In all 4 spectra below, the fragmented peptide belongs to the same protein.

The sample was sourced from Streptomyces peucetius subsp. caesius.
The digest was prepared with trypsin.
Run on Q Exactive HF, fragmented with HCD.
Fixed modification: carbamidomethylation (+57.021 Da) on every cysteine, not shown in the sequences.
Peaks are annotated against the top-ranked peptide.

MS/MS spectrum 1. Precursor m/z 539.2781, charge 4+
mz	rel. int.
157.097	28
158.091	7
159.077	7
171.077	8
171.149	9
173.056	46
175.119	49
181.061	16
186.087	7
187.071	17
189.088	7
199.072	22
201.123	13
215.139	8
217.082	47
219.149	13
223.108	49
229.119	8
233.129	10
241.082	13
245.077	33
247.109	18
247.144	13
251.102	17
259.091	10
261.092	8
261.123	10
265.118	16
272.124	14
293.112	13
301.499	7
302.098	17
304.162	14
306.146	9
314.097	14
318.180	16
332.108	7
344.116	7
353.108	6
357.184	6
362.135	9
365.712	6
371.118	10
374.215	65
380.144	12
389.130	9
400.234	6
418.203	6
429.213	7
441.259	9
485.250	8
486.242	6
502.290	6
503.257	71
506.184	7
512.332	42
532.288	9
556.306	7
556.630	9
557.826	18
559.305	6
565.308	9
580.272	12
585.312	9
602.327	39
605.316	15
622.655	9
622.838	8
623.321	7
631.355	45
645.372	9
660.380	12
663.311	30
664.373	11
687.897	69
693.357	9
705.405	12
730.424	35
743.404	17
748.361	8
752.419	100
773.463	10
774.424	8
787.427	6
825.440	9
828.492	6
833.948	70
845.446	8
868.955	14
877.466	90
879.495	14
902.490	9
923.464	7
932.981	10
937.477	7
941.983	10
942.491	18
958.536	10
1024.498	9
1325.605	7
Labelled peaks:
175.119 y1 +R
374.215 y4 +GAA
503.257 y5 +E
602.327 y6 +V
730.424 y7 +K
365.712 y7 2+
845.446 y8 +D
958.536 y9 +L
557.826 y10 2+ +R
631.355 y11 2+ +F
687.897 y12 2+ +I
752.419 y13 2+ +E
833.948 y14 2+ +Y
556.306 y14 3+
877.466 y15 2+ +S
585.312 y15 3+
941.983 y16 2+ +E
157.097 b2 +VG
272.124 b3 +D
158.091 y1-NH3
357.184 y4-NH3
485.250 y5-H2O
622.838 y11-NH3 2+
743.404 y13-H2O 2+
825.440 y14-NH3 2+
868.955 y15-NH3 2+
932.981 y16-H2O 2+
159.077 int EG-CO
173.056 int GD
187.071 int EG
189.088 int ES-CO
199.072 int ES-H2O
201.123 int LD-CO
217.082 int ES
223.108 int SY-CO
229.119 int LD
245.077 int DE
251.102 int SY
265.118 int YE-CO
293.112 int YE
302.098 int GDE
314.097 int DES-H2O
332.108 int DES
362.135 int ESY-H2O
380.144 int ESY
389.130 int GDES
532.288 int FRLD
942.491 y16 2+ isotope
Peptide call: VGDESYEIFRLDKVEGAAR - high, 99%

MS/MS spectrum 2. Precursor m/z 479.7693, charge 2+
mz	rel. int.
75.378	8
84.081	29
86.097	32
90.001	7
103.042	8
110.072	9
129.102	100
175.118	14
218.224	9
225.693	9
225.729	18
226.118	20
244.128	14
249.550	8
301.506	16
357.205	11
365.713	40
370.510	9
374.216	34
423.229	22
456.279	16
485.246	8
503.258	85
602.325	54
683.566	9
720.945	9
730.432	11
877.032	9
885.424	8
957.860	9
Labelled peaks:
175.118 y1 +R
374.216 y4 +GAA
503.258 y5 +E
602.325 y6 +V
730.432 y7 +K
365.713 y7 2+
423.229 y8 2+ +D
456.279 b4
485.246 y5-H2O
357.205 y7-NH3 2+
244.128 int DK
84.081 imm. K-NH3
86.097 imm. L/I
Peptide call: LDKVEGAAR - high, 99%

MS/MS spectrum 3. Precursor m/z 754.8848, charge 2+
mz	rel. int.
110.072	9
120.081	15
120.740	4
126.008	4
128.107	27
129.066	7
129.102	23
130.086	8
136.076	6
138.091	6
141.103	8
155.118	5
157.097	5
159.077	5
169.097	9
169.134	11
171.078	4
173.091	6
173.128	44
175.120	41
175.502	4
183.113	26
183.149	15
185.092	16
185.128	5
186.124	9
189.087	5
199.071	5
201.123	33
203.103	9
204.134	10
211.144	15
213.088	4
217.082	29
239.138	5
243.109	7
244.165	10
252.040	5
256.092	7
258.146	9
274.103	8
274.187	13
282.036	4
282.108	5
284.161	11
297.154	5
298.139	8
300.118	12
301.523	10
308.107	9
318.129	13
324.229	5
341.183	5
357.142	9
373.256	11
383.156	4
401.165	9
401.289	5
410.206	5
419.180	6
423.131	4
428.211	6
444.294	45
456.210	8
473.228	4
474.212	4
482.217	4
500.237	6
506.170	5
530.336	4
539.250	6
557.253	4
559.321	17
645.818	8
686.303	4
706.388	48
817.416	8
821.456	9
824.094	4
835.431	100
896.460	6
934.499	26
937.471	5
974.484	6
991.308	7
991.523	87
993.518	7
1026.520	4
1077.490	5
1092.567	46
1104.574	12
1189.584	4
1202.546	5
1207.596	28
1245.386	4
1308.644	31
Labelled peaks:
175.120 y1 +R
274.187 y2 +V
373.256 y3 +V
444.294 y4 +A
559.321 y5 +D
706.388 y6 +F
835.431 y7 +E
934.499 y8 +V
991.523 y9 +G
1092.567 y10 +T
1207.596 y11 +D
1308.644 y12 +T
201.123 b2 +VT
817.416 y7-H2O
1189.584 y11-H2O
645.818 y12-H2O 2+
183.113 b2-H2O
284.161 b3-H2O
500.237 b5-H2O
557.253 b6-H2O
173.128 a2
129.102 int GV-CO
157.097 int GV
159.077 int TG
185.092 int TT-H2O
189.087 int TD-CO
199.071 int TD-H2O
203.103 int TT
217.082 int TD
256.092 int DTG-H2O
258.146 int TGV
274.103 int DTG
300.118 int TTD-H2O
318.129 int TTD
419.180 int TTDT
120.081 imm. F
Peptide call: VTTDTGVEFDAVVR - high, 99%

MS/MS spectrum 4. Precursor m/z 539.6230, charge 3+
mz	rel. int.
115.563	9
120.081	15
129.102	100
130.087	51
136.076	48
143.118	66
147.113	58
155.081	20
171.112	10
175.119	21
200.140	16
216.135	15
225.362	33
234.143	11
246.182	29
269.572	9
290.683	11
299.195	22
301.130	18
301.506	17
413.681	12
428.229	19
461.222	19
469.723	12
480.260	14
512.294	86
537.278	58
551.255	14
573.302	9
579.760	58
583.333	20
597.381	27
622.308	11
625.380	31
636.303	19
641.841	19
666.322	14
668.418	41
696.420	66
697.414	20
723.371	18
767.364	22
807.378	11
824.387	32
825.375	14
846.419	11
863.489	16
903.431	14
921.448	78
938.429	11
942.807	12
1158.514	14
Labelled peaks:
175.119 y1 +R
480.260 y4 +GFT
537.278 y5 +G
666.322 y6 +E
767.364 y7 +T
824.387 y8 +G
921.448 y9 +P
461.222 y9 2+
512.294 b4
625.380 b5 +I
696.420 b6 +A
807.378 y8-NH3
903.431 y9-H2O
597.381 a5
668.418 a6
120.081 imm. F
Peptide call: LRNQIAPGTEGGFTR - high, 99%

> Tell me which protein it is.
Aconitate hydratase (acnA, A0ABY6IE04).

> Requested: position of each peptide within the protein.
VGDESYEIFRLDKVEGAAR (19-37), LDKVEGAAR (29-37), LRNQIAPGTEGGFTR (743-757), VTTDTGVEFDAVVR (871-884).

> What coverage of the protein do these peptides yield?
Coverage = 48/910 residues = 5%.